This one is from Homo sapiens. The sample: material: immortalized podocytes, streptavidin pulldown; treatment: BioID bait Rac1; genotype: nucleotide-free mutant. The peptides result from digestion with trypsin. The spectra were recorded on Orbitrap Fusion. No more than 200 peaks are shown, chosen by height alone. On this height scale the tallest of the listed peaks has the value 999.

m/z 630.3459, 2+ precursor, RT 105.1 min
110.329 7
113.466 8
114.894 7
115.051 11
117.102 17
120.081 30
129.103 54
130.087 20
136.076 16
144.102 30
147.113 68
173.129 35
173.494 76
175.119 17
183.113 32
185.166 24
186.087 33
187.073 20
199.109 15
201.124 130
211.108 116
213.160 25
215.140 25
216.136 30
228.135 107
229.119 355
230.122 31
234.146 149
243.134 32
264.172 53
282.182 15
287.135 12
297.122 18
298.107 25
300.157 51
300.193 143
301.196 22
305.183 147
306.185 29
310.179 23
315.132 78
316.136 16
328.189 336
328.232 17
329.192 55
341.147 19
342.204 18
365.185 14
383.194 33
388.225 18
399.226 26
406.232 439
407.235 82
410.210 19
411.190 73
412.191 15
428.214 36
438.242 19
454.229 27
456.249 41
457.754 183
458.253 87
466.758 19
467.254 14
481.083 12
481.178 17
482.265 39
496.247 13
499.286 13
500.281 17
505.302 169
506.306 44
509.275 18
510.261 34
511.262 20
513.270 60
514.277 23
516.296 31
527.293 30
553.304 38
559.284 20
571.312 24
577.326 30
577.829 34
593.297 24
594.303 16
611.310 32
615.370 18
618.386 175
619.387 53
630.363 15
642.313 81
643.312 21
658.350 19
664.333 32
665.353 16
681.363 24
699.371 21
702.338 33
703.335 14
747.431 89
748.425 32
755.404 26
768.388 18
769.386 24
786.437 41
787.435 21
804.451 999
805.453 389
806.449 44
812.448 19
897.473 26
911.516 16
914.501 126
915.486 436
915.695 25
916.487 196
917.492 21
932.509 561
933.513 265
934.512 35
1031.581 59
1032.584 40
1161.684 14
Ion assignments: 147.113 [y1] | 234.146 [y2] | 305.183 [y3] | 406.232 [y4] | 505.302 [y5] | 618.386 [y6] | 747.431 [y7] | 804.451 [y8] | 932.509 [y9] | 466.758 [y9++] | 1031.581 [y10] | 516.296 [y10++] | 229.119 [b2] | 328.189 [b3] | 456.249 [b4] | 513.270 [b5] | 642.313 [b6] | 755.404 [b7] | 129.103 [y1-H2O] | 130.087 [y1-NH3] | 216.136 [y2-H2O] | 388.225 [y4-H2O] | 786.437 [y8-H2O] | 914.501 [y9-H2O] | 915.486 [y9-NH3] | 457.754 [y9-H2O++] | 211.108 [b2-H2O] | 310.179 [b3-H2O] | 438.242 [b4-H2O] | 496.247 [b5-NH3] | 201.124 [a2] | 300.193 [a3] | 185.166 [int. LV-CO] | 186.087 [int. QG] | 187.073 [int. GE] | 213.160 [int. LV] | 215.140 [int. EL-CO] | 228.135 [int. VQ] | 243.134 [int. EL] | 297.122 [int. QGE-H2O] | 300.157 [int. GEL] | 315.132 [int. QGE] | 342.204 [int. ELV] | 399.226 [int. GELV] | 428.214 [int. QGEL] | 230.122 [b2 isotope] | 301.196 [a3 isotope] | 306.185 [y3 isotope] | 316.136 [int. QGE isotope] | 329.192 [b3 isotope] | 407.235 [y4 isotope] | 458.253 [y9-H2O++ isotope] | 506.306 [y5 isotope] | 514.277 [b5 isotope] | 619.387 [y6 isotope] | 643.312 [b6 isotope] | 787.435 [y8-H2O isotope] | 805.453 [y8 isotope] | 916.487 [y9-NH3 isotope] | 917.492 [y9-NH3 2nd isotope] | 933.513 [y9 isotope] | 934.512 [y9 2nd isotope] | 1032.584 [y10 isotope]
Top candidate: [+27.9949]-SLVQGELVTASK
Probability correct: 0.70
Alternative assignments: S[+27.9949]LVQGELVTASK, 0.20
Source protein: Alpha-adducin (ADD1, P35611)
Taxon: Homo sapiens